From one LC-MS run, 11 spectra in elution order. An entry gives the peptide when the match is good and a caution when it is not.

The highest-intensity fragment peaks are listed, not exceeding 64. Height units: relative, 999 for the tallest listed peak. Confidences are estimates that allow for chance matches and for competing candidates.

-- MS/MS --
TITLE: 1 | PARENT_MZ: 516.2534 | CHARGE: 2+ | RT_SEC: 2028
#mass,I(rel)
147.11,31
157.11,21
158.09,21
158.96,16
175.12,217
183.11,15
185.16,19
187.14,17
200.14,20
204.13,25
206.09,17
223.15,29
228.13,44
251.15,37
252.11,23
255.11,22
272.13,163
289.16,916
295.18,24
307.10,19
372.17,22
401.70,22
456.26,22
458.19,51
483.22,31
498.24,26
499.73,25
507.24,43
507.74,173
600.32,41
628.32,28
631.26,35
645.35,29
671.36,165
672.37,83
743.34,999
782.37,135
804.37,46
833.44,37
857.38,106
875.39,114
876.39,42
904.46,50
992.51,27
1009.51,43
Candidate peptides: no peptide assigned
Precursor neutral mass: 1030.492 Da

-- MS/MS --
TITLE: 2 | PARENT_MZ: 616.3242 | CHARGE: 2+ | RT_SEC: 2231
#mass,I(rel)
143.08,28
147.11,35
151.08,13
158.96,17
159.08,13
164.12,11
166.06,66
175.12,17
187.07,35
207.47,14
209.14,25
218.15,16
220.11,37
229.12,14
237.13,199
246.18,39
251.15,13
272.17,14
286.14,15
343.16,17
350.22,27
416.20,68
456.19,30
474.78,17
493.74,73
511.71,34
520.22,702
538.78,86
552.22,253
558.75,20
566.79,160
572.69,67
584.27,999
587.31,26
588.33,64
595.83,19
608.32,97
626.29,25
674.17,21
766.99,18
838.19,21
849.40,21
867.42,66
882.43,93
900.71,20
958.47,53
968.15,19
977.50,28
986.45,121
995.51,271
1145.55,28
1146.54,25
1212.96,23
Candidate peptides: {"VHLQTQQEVK with a sodium ion in place of a proton (+21.982 Da) (unlocalised)": "very likely"}
Taxon: Rattus norvegicus; Precursor neutral mass: 1230.634 Da
Peak labels: 995.51 (y8); 237.13 (b2); 566.79 (y9^2+); 882.43 (y7); 493.74 (b8^2+); 246.18 (y2); 147.11 (y1); 977.50 (y8-H2O); 350.22 (b3); 209.14 (a2)

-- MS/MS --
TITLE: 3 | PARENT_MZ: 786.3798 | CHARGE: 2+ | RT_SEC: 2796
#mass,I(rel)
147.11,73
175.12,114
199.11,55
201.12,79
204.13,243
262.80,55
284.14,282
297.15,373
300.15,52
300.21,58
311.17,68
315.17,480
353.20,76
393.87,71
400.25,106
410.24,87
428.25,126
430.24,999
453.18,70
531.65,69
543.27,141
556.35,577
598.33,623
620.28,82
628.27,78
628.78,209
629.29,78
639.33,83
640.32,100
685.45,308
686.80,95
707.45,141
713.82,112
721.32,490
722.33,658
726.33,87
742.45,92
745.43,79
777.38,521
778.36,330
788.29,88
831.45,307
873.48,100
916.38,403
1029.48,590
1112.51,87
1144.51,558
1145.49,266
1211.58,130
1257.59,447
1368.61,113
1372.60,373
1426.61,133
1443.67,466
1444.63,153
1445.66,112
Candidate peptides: {"KADIDLSSGSSGVEGK with a sodium ion in place of a proton (+21.982 Da) (unlocalised)": "very likely"}
Taxon: Rattus norvegicus; Precursor neutral mass: 1570.745 Da
Peak labels: 722.33 (y15^2+); 1029.48 (y11); 1144.51 (y12); 777.38 (prec-H2O^2+); 315.17 (b3); 1443.67 (y15); 1257.59 (y13); 916.38 (y10); 297.15 (b3-H2O); 1372.60 (y14); 204.13 (y2); 543.27 (b5); 1426.61 (y15-NH3); 428.25 (b4); 1368.61 (b14); 713.82 (y15-NH3^2+); 400.25 (a4); 686.80 (y14^2+); 410.24 (b4-H2O); 639.33 (b6-NH3); 620.28 (y13-H2O^2+); 201.12 (int(LS)); 629.29 (y13^2+); 147.11 (y1); 300.15 (int(ADI))

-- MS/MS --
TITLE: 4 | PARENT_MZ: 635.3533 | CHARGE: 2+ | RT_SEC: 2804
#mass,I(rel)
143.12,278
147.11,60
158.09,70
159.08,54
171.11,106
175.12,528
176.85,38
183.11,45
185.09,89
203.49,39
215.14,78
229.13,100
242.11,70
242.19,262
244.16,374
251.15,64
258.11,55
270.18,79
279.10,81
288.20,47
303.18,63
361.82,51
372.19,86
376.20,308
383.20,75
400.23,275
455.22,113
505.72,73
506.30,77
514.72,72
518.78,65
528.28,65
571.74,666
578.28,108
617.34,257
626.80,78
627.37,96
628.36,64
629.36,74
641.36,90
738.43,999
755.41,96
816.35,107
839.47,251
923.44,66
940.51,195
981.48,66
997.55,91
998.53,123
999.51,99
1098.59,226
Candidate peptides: {"AVTGTTPIQPQR via the M+1 peak": "near certain"}
Modifications: none; Molecular formula: C54H93N17O18; Explained intensity: 49%; Taxon: Rattus norvegicus; Precursor neutral mass: 1268.692 Da (M+1 peak)
Peak labels: 738.43 (y6); 175.12 (y1); 244.16 (a3); 143.12 (a2); 400.23 (y3); 839.47 (y7); 1098.59 (y10); 940.51 (y8); 171.11 (b2); 997.55 (y9); 641.36 (y5); 383.20 (y3-NH3); 158.09 (y1-NH3); 528.28 (y4); 303.18 (y2); 159.08 (int(TG))

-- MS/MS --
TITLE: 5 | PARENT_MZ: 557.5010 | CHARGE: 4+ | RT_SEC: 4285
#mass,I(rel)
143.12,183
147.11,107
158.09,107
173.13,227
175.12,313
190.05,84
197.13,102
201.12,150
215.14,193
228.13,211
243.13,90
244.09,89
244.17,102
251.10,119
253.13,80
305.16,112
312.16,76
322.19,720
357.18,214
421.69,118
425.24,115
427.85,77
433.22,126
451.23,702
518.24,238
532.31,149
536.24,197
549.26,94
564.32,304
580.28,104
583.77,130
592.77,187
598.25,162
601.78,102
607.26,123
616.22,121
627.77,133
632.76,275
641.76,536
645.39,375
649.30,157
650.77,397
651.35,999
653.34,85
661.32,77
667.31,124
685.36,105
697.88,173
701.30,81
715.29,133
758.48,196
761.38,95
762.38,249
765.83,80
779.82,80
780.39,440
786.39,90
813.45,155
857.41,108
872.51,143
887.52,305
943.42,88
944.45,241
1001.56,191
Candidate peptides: {"ELS[Phospho]HSPPRDNSFESLEFR": "toss-up", "ELSHS[Phospho]PPRDNSFESLEFR": "long shot"}
Taxon: Rattus norvegicus; Precursor neutral mass: 2225.975 Da
Peak labels (top candidate): 651.35 (y5); 322.19 (y2); 451.23 (y3); 641.76 (b11-H2O^2+); 780.39 (y6); 650.77 (b11^2+); 175.12 (y1); 564.32 (y4); 762.38 (y6-H2O); 173.13 (int(SL-CO)); 536.24 (b5-H3PO4); 215.14 (a2); 598.25 (b10-H2O^2+); 201.12 (int(SL)); 715.29 (b12-H2O^2+); 433.22 (y3-H2O); 667.31 (int(PPRDNS)); 607.26 (b10^2+); 616.22 (b5-H2O); 305.16 (y2-NH3); 158.09 (y1-NH3); 580.28 (int(PPRDN)); 601.78 (b11-H3PO4^2+); 243.13 (b2); 779.82 (b13-H2O^2+); 312.16 (b3-H3PO4)

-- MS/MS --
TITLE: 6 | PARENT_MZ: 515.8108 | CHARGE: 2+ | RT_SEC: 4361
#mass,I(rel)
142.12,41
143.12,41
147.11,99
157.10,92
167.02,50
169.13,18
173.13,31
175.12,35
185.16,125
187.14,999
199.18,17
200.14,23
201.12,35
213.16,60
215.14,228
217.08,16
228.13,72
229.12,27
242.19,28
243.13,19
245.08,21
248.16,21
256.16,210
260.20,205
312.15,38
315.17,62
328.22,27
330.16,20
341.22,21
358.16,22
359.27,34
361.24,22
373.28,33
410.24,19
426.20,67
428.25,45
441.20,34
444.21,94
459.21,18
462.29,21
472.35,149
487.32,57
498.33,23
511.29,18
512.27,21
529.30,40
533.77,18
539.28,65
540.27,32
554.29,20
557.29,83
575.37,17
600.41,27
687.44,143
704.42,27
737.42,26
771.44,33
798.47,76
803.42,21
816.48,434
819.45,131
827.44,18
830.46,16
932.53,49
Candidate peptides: {"TIESINILK": "near certain"}
Modifications: none; Molecular formula: C46H83N11O15; Error: +0.0 ppm; Explained intensity: 61%; Precursor neutral mass: 1029.607 Da; Specificity: one end was not made by the enzyme
Peak labels: 187.14 (a2); 816.48 (y7); 215.14 (b2); 260.20 (y2); 687.44 (y6); 147.11 (y1); 444.21 (int(ESIN)); 798.47 (y7-H2O); 228.13 (int(IN)); 315.17 (int(SIN)); 487.32 (y4); 428.25 (int(SINI)); 312.15 (int(IES-H2O)); 201.12 (int(SI)); 373.28 (y3); 173.13 (int(SI-CO)); 242.19 (y2-H2O); 600.41 (y5); 200.14 (int(IN-CO)); 341.22 (int(INI)); 330.16 (int(IES)); 243.13 (int(IE)); 217.08 (int(ES))

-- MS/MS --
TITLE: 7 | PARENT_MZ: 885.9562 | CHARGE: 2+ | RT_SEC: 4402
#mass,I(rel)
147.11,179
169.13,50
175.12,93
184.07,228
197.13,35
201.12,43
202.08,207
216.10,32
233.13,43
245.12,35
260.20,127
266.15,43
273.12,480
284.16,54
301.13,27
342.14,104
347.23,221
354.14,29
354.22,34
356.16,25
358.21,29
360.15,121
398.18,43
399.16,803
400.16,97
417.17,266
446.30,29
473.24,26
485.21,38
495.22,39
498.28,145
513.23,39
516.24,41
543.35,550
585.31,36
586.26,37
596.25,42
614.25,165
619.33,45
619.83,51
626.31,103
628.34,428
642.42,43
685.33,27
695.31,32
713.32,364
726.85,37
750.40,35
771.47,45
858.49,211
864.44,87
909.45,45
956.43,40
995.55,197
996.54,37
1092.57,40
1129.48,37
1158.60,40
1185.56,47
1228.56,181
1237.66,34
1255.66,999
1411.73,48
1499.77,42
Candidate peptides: {"[Carbamyl]-SAASGVPYHSEVPVSLK": "very likely"}
Modifications: carbamylation on the N-terminus; Molecular formula: C78H123N21O26; Error: +1.7 ppm; Explained intensity: 82%; Taxon: Rattus norvegicus; Precursor neutral mass: 1769.898 Da
Peak labels: 1255.66 (y11); 399.16 (b5-H2O); 543.35 (y5); 273.12 (b3); 628.34 (y11^2+); 713.32 (int(PYHSEV)); 417.17 (b5); 184.07 (b2-H2O); 347.23 (y3); 858.49 (y8); 202.08 (b2); 995.55 (y9); 1228.56 (b12); 147.11 (y1); 498.28 (y9^2+); 260.20 (y2); 360.15 (b4); 342.14 (b4-H2O); 284.16 (int(PVS)); 619.83 (y11-H2O^2+ isotope); 169.13 (int(VP-CO)); 619.33 (y11-H2O^2+); 642.42 (y6); 266.15 (int(PVS-H2O)); 398.18 (int(PYH)); 201.12 (int(SL)); 516.24 (b6); 485.21 (int(PYHS)); 1129.48 (b11); 245.12 (a3); 197.13 (int(VP)); 1237.66 (y11-H2O); 216.10 (int(ASG)); 446.30 (y4); 354.14 (int(HSE)); 301.13 (int(YH))

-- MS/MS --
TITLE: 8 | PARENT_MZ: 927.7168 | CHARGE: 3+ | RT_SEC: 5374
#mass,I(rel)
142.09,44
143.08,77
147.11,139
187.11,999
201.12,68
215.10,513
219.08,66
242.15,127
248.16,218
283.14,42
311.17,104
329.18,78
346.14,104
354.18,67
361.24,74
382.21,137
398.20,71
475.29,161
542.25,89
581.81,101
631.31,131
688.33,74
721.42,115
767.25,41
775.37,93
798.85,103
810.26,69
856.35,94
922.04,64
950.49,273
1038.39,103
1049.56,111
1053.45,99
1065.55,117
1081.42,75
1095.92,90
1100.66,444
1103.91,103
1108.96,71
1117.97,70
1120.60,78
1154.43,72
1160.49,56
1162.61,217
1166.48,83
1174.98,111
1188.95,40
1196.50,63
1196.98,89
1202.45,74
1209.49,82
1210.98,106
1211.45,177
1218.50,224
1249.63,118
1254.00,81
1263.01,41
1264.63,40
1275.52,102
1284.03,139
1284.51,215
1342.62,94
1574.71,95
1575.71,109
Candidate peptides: {"DVMSDETNNEETESPSQEFVNITK + a calcium ion in place of two protons (+37.947 Da) (site open)": "toss-up"}
Precursor neutral mass: 2780.129 Da
Peak labels: 187.11 (a2); 215.10 (b2); 1218.50 (y21^2+); 248.16 (y2); 1162.61 (y10); 475.29 (y4); 147.11 (y1); 1284.03 (y22^2+); 1249.63 (y11); 1065.55 (y9); 721.42 (y6); 1174.98 (y20^2+); 311.17 (int(NIT-H2O)); 346.14 (b3); 1275.52 (y22-NH3^2+); 581.81 (y10^2+); 856.35 (y22^3+); 1166.48 (y20-NH3^2+); 1209.49 (y21-H2O^2+); 329.18 (int(NIT)); 361.24 (y3); 688.33 (int(PSQEFV)); 1108.96 (y19-NH3^2+); 219.08 (int(MS)); 922.04 (prec-NH3^3+)

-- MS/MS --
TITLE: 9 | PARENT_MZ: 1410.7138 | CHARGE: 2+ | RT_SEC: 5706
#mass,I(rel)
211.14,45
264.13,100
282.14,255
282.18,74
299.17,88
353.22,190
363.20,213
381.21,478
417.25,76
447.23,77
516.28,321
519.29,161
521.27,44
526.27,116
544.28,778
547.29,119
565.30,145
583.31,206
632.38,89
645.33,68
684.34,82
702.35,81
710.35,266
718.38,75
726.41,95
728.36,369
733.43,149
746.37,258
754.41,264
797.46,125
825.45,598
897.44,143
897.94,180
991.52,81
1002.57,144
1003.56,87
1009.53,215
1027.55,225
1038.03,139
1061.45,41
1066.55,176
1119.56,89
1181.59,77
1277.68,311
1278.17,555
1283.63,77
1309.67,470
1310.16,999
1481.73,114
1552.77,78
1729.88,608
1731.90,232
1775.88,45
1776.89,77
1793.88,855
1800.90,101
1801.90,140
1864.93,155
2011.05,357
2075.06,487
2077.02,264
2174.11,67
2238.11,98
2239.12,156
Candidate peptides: {"TTPPSVYPLAPGSAAQTN[Deamidated]SM[Oxidation]VTLGCLVK": "very likely"}
Modifications: deamidation on N18 and oxidation on M20; Molecular formula: C123H202N30O41S2; Error: +1.6 ppm; Explained intensity: 65%; Precursor neutral mass: 2819.413 Da
Peak labels: 1310.16 (y26^2+ isotope); 1793.88 (y18); 544.28 (int(PPSVY)); 1729.88 (y18-CH4SO); 2075.06 (y21); 381.21 (int(PPSV)); 1309.67 (y26^2+); 728.36 (b7-H2O); 2011.05 (y21-CH4SO); 746.37 (b7); 282.14 (b3-H2O); 1027.55 (b10); 1009.53 (b10-H2O); 583.31 (b6); 897.94 (y18^2+ isotope); 1066.55 (y10); 519.29 (y5); 2239.12 (y22 isotope); 1864.93 (y19); 733.43 (y7); 565.30 (b6-H2O); 1002.57 (y10-CH4SO); 897.44 (y18^2+); 1038.03 (y21^2+); 1481.73 (y14); 2238.11 (y22); 632.38 (y6); 1119.56 (y22^2+); 1552.77 (y15); 1776.89 (y18-H2O isotope); 447.23 (int(PSVY)); 1181.59 (y11); 718.38 (a7); 282.18 (int(PLA)); 2174.11 (y22-CH4SO); 1775.88 (y18-H2O)

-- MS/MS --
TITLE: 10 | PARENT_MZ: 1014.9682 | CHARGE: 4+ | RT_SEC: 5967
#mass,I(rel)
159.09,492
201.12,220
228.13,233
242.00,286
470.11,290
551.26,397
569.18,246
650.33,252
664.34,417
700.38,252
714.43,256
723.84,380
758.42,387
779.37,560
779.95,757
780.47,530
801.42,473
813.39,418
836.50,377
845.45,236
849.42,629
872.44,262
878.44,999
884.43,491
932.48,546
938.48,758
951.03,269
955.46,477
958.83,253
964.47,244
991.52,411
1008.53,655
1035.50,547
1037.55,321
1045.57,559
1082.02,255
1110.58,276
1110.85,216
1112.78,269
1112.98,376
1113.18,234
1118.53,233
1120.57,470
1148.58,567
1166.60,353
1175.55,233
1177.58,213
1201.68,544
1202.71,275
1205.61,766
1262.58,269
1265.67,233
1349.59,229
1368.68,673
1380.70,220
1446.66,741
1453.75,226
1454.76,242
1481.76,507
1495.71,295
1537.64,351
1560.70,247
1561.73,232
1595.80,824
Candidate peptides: none found
Precursor neutral mass: 4055.844 Da

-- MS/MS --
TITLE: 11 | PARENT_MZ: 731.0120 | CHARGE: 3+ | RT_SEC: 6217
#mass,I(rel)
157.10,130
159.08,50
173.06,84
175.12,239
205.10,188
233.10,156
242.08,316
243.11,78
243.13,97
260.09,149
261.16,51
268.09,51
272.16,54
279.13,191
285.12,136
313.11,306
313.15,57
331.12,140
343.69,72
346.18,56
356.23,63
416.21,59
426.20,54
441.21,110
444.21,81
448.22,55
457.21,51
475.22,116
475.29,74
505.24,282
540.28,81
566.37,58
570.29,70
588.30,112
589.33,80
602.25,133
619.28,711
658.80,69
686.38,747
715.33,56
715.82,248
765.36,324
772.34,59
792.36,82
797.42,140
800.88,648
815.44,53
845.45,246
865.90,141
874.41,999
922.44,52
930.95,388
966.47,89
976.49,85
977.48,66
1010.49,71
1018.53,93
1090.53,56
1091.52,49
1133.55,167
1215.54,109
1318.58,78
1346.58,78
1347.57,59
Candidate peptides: unidentified
Precursor neutral mass: 2190.014 Da

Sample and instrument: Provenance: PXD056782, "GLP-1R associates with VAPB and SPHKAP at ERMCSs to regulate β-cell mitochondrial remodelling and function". Material from Rattus norvegicus was analysed. The study asks how the activated GLP-1 receptor in pancreatic beta cells links to mitochondrial remodelling. Anti-FLAG co-immunoprecipitates from rat INS-1 832/3 cells stably expressing SNAP/FLAG-tagged human GLP-1R were analysed by label-free LC-MS/MS to define receptor interactors under vehicle versus brief agonist stimulation. Conditions of this sample: material: beta cell line (insulinoma cells); extract: anti-FLAG co-immunoprecipitate, on-bead tryptic digest. The digesting enzyme was trypsin. The fragmentation method was HCD, and the measurements were made on Q Exactive.